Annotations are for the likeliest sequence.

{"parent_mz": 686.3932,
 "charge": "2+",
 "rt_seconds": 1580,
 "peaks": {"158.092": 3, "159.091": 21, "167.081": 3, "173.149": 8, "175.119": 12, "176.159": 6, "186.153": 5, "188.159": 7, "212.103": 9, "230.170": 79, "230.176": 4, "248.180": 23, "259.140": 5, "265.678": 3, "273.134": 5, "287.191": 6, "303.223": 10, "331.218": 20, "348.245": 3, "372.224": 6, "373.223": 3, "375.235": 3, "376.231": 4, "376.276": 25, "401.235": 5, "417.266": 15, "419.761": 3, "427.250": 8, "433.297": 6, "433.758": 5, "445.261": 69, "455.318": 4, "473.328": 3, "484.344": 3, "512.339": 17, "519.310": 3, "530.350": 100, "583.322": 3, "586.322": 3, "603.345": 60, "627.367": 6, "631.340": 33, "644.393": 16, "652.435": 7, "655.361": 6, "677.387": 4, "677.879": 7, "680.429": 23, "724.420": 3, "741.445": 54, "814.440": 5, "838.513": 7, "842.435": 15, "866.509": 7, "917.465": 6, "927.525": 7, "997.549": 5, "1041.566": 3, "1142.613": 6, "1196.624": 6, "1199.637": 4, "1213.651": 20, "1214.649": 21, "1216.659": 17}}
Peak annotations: 376.276 y1+; 433.297 y2+; 530.350 y3+; 644.393 y4+; 741.445 y5+; 927.525 y6+; 1041.566 y7+; 331.218 b1+; 445.261 b2+; 631.340 b3+; 842.435 b5+; 512.339 y3-H2O+; 627.367 y4-NH3+; 724.420 y5-NH3+; 427.250 b2-H2O+; 303.223 a1+; 417.266 a2+; 603.345 a3+; 814.440 a5+; 677.387 precursor-H2O++; 677.879 precursor-NH3++; 212.103 int PN; 159.091 W immonium; 230.170 whole tag
Potential peptides:
1. [+229.1629]-TNWPNPGK[+229.1629], secure, 99%
Molecular formula: C57[13C]8H100N14[15N]2O16
Calculated mass: 1370.7712 Da
Matched intensity: 68%
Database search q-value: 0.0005
Protein match: RAD50-interacting protein 1 (Rint1, A0A8I5ZVY6)
Taxon: Rattus norvegicus
Neutral mass: 1370.772 Da
Order not fixed by the main ion series: none

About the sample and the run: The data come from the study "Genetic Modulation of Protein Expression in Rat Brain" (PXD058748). The analysed material came from Rattus norvegicus. The protease used was trypsin. Spectra were recorded on Orbitrap Fusion using HCD fragmentation.